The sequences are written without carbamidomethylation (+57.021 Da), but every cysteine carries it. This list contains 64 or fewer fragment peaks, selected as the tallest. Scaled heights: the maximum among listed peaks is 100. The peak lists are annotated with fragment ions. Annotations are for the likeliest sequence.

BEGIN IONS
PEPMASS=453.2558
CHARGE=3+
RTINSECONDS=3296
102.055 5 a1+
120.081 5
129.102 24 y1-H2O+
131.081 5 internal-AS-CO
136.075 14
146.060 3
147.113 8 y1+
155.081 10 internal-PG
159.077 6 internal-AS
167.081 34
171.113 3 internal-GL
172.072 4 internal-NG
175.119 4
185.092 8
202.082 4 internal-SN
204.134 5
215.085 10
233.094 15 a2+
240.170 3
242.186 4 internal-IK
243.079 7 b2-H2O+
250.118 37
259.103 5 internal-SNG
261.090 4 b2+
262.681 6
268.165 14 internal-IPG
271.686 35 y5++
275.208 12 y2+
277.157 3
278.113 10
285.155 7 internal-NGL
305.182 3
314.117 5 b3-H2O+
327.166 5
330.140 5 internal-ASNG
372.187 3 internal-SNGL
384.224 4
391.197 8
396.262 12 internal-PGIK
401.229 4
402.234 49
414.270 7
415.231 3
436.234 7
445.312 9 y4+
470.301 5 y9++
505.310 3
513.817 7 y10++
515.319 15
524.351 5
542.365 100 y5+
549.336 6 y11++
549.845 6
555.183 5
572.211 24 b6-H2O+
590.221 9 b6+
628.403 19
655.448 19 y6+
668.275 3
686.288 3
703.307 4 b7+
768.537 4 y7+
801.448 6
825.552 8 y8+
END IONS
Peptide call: EMASNGLIPGIKK (99%)
Modified residues: none
Calculated monoisotopic mass: 1356.7435 Da
Mass error: +1.5 ppm
Neutral mass: 1356.746 Da
Probable second peptide in the scan: NYLIPTGK, charge 2, m/z 453.26; its peaks: y2+ 204.134, b2+ 278.113, y3+ 305.182, b3+ 391.197, y4+ 402.234, y5+ 515.319, y6+ 628.403

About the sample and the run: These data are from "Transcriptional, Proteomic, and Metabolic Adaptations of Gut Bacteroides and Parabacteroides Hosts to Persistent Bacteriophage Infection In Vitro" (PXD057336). Digest: trypsin. Setup: Orbitrap Exploris 480, HCD.